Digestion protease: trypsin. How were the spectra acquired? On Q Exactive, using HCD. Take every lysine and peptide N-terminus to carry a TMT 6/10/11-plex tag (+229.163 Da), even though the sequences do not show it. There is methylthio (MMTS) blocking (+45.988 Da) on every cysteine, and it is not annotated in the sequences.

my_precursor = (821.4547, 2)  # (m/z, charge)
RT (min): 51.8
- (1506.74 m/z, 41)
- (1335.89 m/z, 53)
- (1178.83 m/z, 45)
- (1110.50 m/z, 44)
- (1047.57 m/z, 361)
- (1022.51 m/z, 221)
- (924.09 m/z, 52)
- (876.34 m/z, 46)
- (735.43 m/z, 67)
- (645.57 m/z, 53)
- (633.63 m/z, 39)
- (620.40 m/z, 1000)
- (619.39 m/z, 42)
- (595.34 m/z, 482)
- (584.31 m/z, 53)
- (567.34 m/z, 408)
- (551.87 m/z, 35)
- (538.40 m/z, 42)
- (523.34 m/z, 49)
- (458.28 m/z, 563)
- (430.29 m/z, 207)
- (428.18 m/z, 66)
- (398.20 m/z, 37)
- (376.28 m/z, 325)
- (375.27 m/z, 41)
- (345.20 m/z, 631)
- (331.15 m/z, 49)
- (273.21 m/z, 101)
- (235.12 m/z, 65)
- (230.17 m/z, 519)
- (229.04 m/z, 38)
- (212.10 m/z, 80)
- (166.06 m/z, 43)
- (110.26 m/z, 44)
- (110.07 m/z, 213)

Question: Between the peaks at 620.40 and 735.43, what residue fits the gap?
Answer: The observed gap, 115.03, agrees with the residue mass of aspartate (D), 115.03.

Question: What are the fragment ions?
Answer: 110.07: H immonium, 212.10: int(PN), 230.17: whole tag, 235.12: int(HP), 345.20: b1, 376.28: y1, 428.18: int(PNTD), 430.29: a2, 458.28: b2, 523.34: y2, 567.34: a3, 595.34: b3, 620.40: y3, 735.43: y4, 1022.51: b7, 1047.57: y7

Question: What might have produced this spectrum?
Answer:
1. DLHPNTDPFK (very strong)

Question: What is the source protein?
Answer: Cadherin-13 (CDH13, G1TL92), residues 543 to 552.